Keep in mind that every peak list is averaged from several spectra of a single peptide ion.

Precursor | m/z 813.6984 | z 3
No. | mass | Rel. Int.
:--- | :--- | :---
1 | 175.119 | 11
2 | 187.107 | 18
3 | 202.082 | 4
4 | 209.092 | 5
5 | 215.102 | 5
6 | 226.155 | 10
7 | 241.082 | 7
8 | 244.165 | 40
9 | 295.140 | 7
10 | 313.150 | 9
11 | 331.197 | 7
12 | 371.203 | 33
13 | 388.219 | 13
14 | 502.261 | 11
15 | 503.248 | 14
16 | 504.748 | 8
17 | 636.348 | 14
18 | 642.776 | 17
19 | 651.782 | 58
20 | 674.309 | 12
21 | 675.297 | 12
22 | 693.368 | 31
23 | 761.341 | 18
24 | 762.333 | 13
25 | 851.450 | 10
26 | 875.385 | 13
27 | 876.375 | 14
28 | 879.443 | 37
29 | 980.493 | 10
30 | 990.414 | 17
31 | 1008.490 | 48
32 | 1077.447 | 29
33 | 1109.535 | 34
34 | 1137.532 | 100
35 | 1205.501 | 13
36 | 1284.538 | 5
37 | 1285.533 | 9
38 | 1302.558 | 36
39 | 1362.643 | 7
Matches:
1. DVRPPAGWEEPGASNNSGDN[Deamidated]GSPK (low)
2. DVRPPAGWEEPGASN[Deamidated]NSGDNGSPK (very low)
3. DVRPPAGWEEPGASNN[Deamidated]SGDNGSPK (very low)
Protein's organism: Escherichia coli
Marked peaks, assuming the first: {"187.107": "a2+", "202.082": "int(SN)", "215.102": "b2+", "226.155": "y2-H2O+", "244.165": "y2+", "313.150": "int(PGAS)", "331.197": "y3+", "371.203": "b3+", "388.219": "y4+", "503.248": "y5+", "504.748": "b9++", "636.348": "b6+", "642.776": "y14-H2O++", "651.782": "y14++", "675.297": "y7+", "693.368": "b7+", "762.333": "y8+", "851.450": "a8+", "876.375": "y9+", "879.443": "b8+", "980.493": "a9+", "990.414": "y10+", "1008.490": "b9+", "1077.447": "y11+", "1109.535": "a10+", "1137.532": "b10+", "1205.501": "y13+", "1284.538": "y14-H2O+", "1285.533": "y14-NH3+", "1302.558": "y14+", "1362.643": "b13+"}

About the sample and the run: Organism: Escherichia coli. Note that fragmentation was by HCD.